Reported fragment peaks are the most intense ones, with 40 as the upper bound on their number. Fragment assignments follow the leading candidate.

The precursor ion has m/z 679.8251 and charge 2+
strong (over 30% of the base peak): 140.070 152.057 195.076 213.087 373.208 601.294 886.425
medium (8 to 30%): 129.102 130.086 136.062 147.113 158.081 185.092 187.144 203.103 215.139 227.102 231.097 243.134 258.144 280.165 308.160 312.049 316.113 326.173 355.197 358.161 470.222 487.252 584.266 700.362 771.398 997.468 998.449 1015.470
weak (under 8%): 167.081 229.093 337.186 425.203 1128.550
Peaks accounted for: y1 (147.113), y3 (373.208), y4 (487.252), y5 (601.294), y6 (700.362), y7 (771.398), y8 (886.425), y9 (1015.470), y10 (1128.550), b2 (231.097), y1-H2O (129.102), y1-NH3 (130.086), y2-H2O (258.144), y3-H2O (355.197), y4-NH3 (470.222), y5-NH3 (584.266), y9-NH3 (998.449), b2-H2O (213.087), b3-H2O (326.173), a2 (203.103), TL-CO internal (187.144), TL internal (215.139), PE internal (227.102), NN internal (229.093), LE internal (243.134), EDA internal (316.113), LED internal (358.161)
Best match: ETLEDAVNNPEK
Confidence: 99%
PTMs: none
Chemical formula: C56H91N15O24
Calculated mass: 1357.6361 Da
Precursor error: -0.4 ppm
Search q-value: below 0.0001
Order not fixed by the main ion series: E1-T2, P10-E11

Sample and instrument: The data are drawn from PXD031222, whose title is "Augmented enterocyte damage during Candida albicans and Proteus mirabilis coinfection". Species listed for the study: Candida albicans and Proteus mirabilis HI4320. Sample conditions: strain: HI4320; medium: KBM cell culture medium; treatment: none (unconditioned medium); time: 5 h. Enzyme used for proteolysis: trypsin. Spectra were acquired on Q Exactive HF.